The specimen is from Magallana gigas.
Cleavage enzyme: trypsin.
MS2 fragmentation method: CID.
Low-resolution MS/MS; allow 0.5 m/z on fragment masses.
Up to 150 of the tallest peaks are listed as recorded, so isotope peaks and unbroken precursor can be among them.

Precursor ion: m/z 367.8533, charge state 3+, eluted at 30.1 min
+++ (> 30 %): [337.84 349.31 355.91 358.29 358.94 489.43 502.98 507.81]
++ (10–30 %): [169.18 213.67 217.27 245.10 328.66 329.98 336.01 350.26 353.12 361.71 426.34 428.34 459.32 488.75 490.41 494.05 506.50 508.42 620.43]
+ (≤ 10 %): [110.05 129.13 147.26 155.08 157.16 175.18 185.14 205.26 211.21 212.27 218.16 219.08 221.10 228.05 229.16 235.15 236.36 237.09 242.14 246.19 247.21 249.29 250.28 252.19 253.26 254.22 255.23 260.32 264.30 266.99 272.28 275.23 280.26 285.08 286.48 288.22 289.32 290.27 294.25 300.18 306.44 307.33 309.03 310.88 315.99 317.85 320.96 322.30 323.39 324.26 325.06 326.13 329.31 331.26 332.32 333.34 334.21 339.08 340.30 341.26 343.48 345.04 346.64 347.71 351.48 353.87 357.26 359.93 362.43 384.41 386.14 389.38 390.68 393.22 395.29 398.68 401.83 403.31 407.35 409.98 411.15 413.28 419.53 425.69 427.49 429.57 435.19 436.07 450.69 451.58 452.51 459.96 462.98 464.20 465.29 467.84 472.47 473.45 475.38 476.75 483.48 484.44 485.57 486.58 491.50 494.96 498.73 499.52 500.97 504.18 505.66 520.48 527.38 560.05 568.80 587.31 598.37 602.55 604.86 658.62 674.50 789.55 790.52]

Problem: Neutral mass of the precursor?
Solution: (m/z − 1.00728) × 3 = 1100.538 Da.

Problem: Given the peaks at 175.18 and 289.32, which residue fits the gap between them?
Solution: Gap: 114.14 | Match: asparagine (N) | Residue mass: 114.04

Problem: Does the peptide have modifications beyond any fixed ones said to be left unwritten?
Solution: No modification to report.

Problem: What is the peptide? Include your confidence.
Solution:
1. PSKDFTHNR, 0.99

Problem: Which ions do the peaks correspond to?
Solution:
y8++	502.98
y5++	337.84
y7++	459.32
y3	426.34
y3++	213.67
b4	428.34
y6++	395.29
y2	289.32
y3 13C	427.49
y1	175.18
b2	185.14
imm H	110.05